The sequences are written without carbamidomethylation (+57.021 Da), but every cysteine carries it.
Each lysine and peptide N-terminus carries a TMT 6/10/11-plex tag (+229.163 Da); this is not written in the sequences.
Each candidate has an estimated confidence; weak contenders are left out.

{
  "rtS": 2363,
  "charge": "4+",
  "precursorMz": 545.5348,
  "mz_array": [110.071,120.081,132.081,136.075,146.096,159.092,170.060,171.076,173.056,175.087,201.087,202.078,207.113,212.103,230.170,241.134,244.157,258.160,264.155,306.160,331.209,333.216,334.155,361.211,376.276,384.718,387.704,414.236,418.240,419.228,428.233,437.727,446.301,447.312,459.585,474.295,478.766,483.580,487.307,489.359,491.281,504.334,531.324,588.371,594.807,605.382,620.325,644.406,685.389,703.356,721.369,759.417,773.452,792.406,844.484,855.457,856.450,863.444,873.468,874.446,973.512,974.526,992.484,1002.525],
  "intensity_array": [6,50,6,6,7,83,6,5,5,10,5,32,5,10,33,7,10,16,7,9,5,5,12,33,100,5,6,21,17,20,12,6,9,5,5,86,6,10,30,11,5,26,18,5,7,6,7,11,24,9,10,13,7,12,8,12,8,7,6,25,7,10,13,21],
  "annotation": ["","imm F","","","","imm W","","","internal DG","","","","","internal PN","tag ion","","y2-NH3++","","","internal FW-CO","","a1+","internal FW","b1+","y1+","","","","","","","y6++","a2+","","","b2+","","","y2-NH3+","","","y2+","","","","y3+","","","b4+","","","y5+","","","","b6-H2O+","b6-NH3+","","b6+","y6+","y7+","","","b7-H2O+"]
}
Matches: {"MLPNTSFWVDGD(-h2o)TQK": "moderate", "MLPNTSFWVDGDT(-h2o)QK": "very low", "MLPNTSFWVD(-h2o)GDTQK": "very low"}
Localization is not certain.
Protein match: Phenylacetic acid degradation bifunctional protein PaaZ (paaZ, A0A411DSJ9); Protein positions: 117-131; Measured neutral mass: 2178.110 Da

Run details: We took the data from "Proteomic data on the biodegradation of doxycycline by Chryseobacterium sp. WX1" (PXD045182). Origin (species): Chryseobacterium sp. P567. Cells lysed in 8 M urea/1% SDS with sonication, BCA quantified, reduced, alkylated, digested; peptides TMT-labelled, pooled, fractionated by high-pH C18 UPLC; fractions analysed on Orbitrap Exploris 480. Conditions of this sample: strain: WX1; material: cells; time: 24 h; medium: doxycycline degradation medium. Enzyme: trypsin. Mass spectrometer: Orbitrap Exploris 480. Fragmentation method: HCD.